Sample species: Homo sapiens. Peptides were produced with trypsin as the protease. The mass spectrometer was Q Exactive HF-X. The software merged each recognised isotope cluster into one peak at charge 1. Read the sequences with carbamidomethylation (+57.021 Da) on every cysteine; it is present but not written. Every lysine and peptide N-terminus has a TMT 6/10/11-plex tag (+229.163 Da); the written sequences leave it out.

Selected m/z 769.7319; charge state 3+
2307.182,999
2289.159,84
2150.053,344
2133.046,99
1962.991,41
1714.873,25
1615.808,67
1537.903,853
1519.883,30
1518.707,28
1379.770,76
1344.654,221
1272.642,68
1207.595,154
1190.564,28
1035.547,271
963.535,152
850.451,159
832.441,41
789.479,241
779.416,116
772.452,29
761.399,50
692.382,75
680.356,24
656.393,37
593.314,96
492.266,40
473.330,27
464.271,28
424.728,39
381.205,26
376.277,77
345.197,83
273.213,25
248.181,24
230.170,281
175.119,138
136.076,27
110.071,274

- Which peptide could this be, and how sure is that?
  DFTVSALHGDMDQKER
ID confidence: almost certain
Close rivals: none

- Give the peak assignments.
  110.071 is immonium H | 175.119 is y1 | 230.170 is tag ion | 345.197 is b1 | 464.271 is a2 | 492.266 is b2 | 593.314 is b3 | 692.382 is b4 | 761.399 is b5-H2O | 772.452 is y4-NH3 | 779.416 is b5 | 789.479 is y4 | 832.441 is b6-H2O | 850.451 is b6 | 963.535 is b7 | 1035.547 is y6 | 1190.564 is y8-NH3 | 1207.595 is y8 | 1272.642 is b10 | 1344.654 is y9 | 1518.707 is b12 | 1615.808 is y12 | 1714.873 is y13 | 1962.991 is y15 | 2307.182 is prec

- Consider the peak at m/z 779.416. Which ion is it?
  The peak at m/z 779.416 is assigned to b5, which represents the first 5 residues (DFTVS), charge 1+.

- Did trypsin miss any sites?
  1 skipped, after K14.

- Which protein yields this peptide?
  Eukaryotic initiation factor 4A-II (EIF4A2, Q14240), residues 297 to 312.

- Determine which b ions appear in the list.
  b1, b2, b3, b4, b5, b6, b7, b10 and b12.